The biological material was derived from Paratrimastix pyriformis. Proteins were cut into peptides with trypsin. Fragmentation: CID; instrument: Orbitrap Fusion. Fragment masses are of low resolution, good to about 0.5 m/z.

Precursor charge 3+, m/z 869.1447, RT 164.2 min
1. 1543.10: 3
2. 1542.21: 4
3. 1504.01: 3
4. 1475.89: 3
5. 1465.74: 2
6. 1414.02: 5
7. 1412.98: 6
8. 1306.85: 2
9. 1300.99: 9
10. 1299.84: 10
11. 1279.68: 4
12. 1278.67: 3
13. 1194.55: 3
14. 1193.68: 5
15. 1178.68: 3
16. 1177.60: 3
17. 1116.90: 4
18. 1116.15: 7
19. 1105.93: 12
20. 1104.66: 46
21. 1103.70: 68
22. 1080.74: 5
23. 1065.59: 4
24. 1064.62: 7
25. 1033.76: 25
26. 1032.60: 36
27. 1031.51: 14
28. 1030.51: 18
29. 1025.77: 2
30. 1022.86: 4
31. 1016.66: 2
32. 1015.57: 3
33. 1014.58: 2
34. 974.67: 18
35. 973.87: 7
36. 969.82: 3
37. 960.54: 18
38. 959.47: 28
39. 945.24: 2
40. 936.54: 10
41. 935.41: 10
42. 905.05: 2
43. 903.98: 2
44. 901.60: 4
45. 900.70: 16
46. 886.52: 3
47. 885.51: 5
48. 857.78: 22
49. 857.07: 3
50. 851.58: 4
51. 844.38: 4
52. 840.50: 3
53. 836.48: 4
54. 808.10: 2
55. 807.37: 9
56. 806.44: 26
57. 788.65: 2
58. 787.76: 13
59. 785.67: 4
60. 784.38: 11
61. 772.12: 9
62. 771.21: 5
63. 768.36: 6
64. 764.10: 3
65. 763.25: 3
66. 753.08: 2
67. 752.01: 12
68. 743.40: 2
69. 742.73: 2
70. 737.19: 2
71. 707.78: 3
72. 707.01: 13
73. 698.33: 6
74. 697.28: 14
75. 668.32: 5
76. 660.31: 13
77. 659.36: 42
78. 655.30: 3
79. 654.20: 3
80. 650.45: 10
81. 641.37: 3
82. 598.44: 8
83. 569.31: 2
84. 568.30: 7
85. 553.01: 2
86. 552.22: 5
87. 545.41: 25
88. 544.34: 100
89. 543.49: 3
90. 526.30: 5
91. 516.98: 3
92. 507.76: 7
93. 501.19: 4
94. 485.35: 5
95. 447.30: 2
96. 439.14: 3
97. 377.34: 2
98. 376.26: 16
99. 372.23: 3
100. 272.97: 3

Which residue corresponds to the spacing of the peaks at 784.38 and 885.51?
Peak-to-peak difference 101.13; matches threonine (T), residue mass 101.05.

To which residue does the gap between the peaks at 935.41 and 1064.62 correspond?
The step is 129.21; glutamate (E) has residue mass 129.04 and matches it.

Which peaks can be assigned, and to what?
376.26 is y1 +K[TMT6plex], 447.30 is y2 +A, 544.34 is y3 +P, 659.36 is y4 +D, 806.44 is y5 +F, 935.41 is y6 +E, 1064.62 is y7 +E, 1193.68 is y8 +E, 752.01 is y11(2+) +PVL, 787.76 is y12(2+) +A, 372.23 is b2 +[TMT6plex]-AA, 485.35 is b3 +L, 598.44 is b4 +L, 784.38 is b6 +GE, 885.51 is b7 +T, 1032.60 is b8 +F, 1103.70 is b9 +A, 1299.84 is b11 +PV, 650.45 is b11(2+), 707.01 is b12(2+) +L, 900.70 is b15(2+) +EEE, 526.30 is y3-18, 1014.58 is b8-18, 377.34 is y1 M+1, 545.41 is y3 M+1, 660.31 is y4 M+1, 807.37 is y5 M+1, 886.52 is b7 M+1, 1033.76 is b8 M+1, 1065.59 is y7 M+1, 1104.66 is b9 M+1, 1194.55 is y8 M+1, 1300.99 is b11 M+1

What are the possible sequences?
{"[TMT6plex]-AALLGETFAPVLEEEFDPAK[TMT6plex]": "firm, 99%"}

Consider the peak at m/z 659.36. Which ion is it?
The peak at m/z 659.36 is y4: the last 4 residues (DPAK), charge 1+.

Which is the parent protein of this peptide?
tRNAHis guanylyltransferase (PAPYR_2326, A0ABQ8UR26), residues 322 to 341.

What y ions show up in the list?
y1, y2, y3, y4, y5, y6, y7, y8, y11 and y12.